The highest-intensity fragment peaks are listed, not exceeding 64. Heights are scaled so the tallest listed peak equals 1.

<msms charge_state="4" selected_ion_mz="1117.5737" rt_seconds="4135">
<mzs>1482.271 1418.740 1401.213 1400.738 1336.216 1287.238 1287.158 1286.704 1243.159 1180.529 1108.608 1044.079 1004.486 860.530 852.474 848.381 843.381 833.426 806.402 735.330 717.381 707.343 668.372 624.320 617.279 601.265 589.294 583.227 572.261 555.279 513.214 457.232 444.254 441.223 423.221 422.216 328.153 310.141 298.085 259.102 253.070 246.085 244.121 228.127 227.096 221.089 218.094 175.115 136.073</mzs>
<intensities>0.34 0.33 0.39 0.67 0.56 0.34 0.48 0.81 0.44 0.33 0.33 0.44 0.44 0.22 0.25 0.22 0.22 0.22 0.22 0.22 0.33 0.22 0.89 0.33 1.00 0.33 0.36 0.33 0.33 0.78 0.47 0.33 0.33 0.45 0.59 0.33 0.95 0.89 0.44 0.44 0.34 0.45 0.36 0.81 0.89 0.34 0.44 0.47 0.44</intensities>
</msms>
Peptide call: NMSGNLPETINIYGYEVSGNVQYKNFVGTFSVARSWPTAR (90%)
Modifications: none
Explained intensity: 45%
Bonds covered: 9 of 39
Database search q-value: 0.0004
Observed mass: 4466.266 Da
Order taken from the database: N1-L6, P7-E8, T9-G14, G19-Q22, Y23-R34, S35-R40
Ion assignments:
b6 617.279
int(PET) 328.153
int(PET-H2O) 310.141
int(PETINI) 668.372
y23++ 1286.704
int(PETIN) 555.279
y25++ 1400.738
y24++ 1336.216
int(YGYE) 513.214
a2 218.094
y18++ 1044.079
y22++ 1243.159
a6 589.294
y26++ 1482.271
y6 717.381
y13-NH3 1418.740
b8 843.381

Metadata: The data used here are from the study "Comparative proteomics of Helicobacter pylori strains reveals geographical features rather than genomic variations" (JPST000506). Conditions of this sample: organism: Helicobacter pylori. Digested with trypsin.